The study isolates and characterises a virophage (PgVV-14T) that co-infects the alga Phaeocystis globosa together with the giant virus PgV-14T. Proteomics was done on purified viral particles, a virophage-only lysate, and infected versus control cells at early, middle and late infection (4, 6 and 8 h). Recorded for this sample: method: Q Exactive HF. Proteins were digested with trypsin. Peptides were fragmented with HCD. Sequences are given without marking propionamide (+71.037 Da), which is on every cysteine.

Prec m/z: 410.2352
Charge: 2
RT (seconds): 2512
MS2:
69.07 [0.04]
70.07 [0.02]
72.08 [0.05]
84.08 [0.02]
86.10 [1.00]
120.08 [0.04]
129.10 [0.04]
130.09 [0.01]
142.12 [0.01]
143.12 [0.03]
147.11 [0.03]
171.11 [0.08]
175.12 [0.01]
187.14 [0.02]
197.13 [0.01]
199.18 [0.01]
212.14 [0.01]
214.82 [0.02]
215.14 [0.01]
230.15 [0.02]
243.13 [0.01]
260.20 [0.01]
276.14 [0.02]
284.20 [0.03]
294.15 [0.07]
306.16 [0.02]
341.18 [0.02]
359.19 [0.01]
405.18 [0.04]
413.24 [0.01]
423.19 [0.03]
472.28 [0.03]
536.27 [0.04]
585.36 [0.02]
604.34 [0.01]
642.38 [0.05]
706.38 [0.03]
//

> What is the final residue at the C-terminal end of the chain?
That is lysine (K).

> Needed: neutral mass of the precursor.
Using (m/z − 1.00728) × 2, the mass is 818.456 Da.

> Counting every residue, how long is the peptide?
A total of 7 residues.

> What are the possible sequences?
IGLLEM[+15.9949]K
Probability correct: 99%

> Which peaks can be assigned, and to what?
84.08 -> immonium K-NH3, 86.10 -> immonium L/I, 129.10 -> y1-H2O, 130.09 -> y1-NH3, 143.12 -> a2, 147.11 -> y1, 171.11 -> b2, 215.14 -> int. LE-CO, 230.15 -> y2-CH4SO, 243.13 -> int. LE, 276.14 -> y2-H2O, 284.20 -> b3, 294.15 -> y2, 359.19 -> y3-CH4SO, 405.18 -> y3-H2O, 413.24 -> int. GLLE, 423.19 -> y3, 472.28 -> y4-CH4SO, 536.27 -> y4, 585.36 -> y5-CH4SO, 642.38 -> y6-CH4SO, 706.38 -> y6